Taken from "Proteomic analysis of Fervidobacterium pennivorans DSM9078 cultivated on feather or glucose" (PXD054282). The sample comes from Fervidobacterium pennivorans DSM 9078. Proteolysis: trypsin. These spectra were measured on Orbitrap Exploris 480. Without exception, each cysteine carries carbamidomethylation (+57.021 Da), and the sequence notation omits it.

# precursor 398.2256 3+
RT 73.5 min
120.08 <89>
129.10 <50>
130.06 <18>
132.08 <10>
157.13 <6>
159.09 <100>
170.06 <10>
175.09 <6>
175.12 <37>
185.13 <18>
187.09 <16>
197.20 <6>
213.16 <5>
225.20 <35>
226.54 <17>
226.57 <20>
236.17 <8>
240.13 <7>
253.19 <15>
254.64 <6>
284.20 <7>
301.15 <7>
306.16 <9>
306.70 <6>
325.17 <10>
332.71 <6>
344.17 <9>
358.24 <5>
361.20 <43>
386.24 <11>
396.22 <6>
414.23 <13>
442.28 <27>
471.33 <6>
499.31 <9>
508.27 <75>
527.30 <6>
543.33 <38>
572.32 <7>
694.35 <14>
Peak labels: 175.12 y1 | 361.20 y2 | 508.27 y3 | 254.64 y3^2 | 694.35 y4 | 386.24 b4 | 344.17 y2-NH3 | 358.24 a4 | 120.08 F immonium | 159.09 W immonium
Best hit: IKGSLWFWR 0.99
Modified residues: none
Calculated monoisotopic mass: 1191.6553 Da
Precursor mass error: -0.3 ppm
Share of listed intensity explained: 49%
Cleavages seen: 5 of 8
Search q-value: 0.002
Protein match: Amino acid/amide ABC transporter ATP-binding protein 1, HAAT family (Ferpe_1494, H9UDH0)
Precursor neutral mass: 1191.655 Da